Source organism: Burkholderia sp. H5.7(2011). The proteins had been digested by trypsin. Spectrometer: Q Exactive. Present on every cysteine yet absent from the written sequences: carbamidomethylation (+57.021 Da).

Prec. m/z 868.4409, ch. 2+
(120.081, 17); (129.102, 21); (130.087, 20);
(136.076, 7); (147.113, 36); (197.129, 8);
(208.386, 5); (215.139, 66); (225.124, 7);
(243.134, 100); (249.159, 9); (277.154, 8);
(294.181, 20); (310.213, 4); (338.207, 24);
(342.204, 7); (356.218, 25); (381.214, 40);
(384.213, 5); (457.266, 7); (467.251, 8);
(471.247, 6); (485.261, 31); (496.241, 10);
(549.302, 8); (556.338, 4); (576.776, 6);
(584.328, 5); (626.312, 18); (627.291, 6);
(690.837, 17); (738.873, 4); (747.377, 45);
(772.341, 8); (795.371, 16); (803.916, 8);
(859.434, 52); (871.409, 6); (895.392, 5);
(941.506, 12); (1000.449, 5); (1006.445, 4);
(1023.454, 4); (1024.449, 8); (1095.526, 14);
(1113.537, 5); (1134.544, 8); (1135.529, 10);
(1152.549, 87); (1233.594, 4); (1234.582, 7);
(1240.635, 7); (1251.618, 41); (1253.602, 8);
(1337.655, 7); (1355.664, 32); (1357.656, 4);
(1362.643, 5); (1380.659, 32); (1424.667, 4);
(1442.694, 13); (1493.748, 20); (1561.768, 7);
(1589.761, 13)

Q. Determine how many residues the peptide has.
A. Number of residues: 16.

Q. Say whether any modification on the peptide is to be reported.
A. No, none to report.

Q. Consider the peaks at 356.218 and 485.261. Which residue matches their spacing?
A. The step is 129.043; glutamate (E) has residue mass 129.043 and matches it.

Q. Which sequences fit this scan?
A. EILEVGGSRPAMDSFK
ID confidence: near certain
Next best: none close

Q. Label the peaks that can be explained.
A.
  147.113 y(1)
  294.181 y(2)
  381.214 y(3)
  496.241 y(4)
  795.371 y(7)
  1095.526 y(10)
  1152.549 y(11)
  576.776 y(11)^2
  1251.618 y(12)
  626.312 y(12)^2
  1380.659 y(13)
  690.837 y(13)^2
  1493.748 y(14)
  747.377 y(14)^2
  803.916 y(15)^2
  243.134 b(2)
  356.218 b(3)
  485.261 b(4)
  584.328 b(5)
  941.506 b(9)
  1240.635 b(12)
  1355.664 b(13)
  1442.694 b(14)
  1589.761 b(15)
  129.102 y(1)-18
  130.087 y(1)-17
  277.154 y(2)-17
  1134.544 y(11)-18
  1135.529 y(11)-17
  1233.594 y(12)-18
  1234.582 y(12)-17
  1362.643 y(13)-18
  225.124 b(2)-18
  338.207 b(3)-18
  467.251 b(4)-18
  1337.655 b(13)-18
  215.139 a(2)
  457.266 a(4)
  556.338 a(5)
  1561.768 a(15)
  859.434 prec-18^2
  342.204 int(LEV)
  120.081 imm. F

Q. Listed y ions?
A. y1, y2, y3, y4, y7, y10, y11, y12, y13, y14 and y15.